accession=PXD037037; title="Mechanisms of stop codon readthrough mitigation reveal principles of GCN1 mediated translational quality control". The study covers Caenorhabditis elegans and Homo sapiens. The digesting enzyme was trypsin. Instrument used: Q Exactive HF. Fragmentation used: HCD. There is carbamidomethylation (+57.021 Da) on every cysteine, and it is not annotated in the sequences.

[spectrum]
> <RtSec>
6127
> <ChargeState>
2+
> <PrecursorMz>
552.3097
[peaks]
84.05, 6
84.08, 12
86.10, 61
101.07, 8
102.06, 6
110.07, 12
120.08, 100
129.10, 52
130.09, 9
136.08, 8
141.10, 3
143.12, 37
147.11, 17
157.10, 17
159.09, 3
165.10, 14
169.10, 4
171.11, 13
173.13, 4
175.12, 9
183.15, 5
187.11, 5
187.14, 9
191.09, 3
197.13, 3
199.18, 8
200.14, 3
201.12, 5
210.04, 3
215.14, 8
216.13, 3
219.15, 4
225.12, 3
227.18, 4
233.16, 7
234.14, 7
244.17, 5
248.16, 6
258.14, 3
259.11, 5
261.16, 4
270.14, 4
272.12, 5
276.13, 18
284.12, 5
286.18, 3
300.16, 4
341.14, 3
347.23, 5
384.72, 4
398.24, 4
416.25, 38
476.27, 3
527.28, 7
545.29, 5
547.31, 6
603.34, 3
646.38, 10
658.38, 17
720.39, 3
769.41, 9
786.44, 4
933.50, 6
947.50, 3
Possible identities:
#1 GIFQLEPATK (very high, 99%)
Modifications: none
Matched intensity: 69%
Bonds covered: 7 of 9
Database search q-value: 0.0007
Protein match: Glycosyl hydrolase family 63 C-terminal domain-containing protein (CELE_R03E9.2, Q21662)
Taxon: Caenorhabditis elegans
Neutral mass: 1102.605 Da
Assignments: y1 at 147.11; y2 at 248.16; y4 at 416.25; y5 at 545.29; y6 at 658.38; y7 at 786.44; y8 at 933.50; b2 at 171.11; y1-H2O at 129.10; y1-NH3 at 130.09; y4-H2O at 398.24; y5-H2O at 527.28; y7-NH3 at 769.41; y7-H2O++ at 384.72; a2 at 143.12; internal PA-CO at 141.10; internal PA at 169.10; internal IF-CO at 233.16; internal IF at 261.16; internal PAT at 270.14; internal FQ at 276.13; imm E-H2O at 84.05; imm K-NH3 at 84.08; imm L/I at 86.10; imm Q at 101.07; imm E at 102.06; imm F at 120.08